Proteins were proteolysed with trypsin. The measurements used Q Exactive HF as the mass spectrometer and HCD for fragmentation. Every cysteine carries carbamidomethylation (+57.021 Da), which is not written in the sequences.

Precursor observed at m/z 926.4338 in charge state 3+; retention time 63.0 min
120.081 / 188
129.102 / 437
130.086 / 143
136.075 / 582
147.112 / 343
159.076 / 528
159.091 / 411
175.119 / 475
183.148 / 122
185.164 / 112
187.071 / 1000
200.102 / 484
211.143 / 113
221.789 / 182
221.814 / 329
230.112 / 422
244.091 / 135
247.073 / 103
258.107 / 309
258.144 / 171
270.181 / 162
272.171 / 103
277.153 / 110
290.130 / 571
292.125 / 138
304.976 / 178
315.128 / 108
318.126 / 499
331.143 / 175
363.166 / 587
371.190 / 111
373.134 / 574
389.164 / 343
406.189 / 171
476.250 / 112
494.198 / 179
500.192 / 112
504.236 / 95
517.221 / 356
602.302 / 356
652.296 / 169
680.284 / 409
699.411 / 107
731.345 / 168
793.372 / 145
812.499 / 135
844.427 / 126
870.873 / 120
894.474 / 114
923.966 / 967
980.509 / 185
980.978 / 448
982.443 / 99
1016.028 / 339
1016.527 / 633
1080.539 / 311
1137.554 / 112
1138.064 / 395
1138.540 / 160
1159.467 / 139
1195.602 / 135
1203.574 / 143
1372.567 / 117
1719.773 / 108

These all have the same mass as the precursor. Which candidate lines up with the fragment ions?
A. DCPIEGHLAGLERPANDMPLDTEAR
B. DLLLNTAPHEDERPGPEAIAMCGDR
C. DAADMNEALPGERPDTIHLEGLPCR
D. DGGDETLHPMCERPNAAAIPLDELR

Choice C, DAADMNEALPGERPDTIHLEGLPCR.

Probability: 0.99
Interpreted peaks: 175.119 y1 +R; 602.302 y5; 731.345 y6 +E; 844.427 y7 +L; 1195.602 y10 +TIH; 923.966 y16++; 980.509 y17++ +L; 1016.028 y18++ +A; 1080.539 y19++ +E; 1137.554 y20++ +N; 187.071 b2 +DA; 258.107 b3 +A; 373.134 b4 +D; 318.126 y2-NH3; 159.076 a2; 230.112 a3; 315.128 internal NEA; 1016.527 y18++ 13C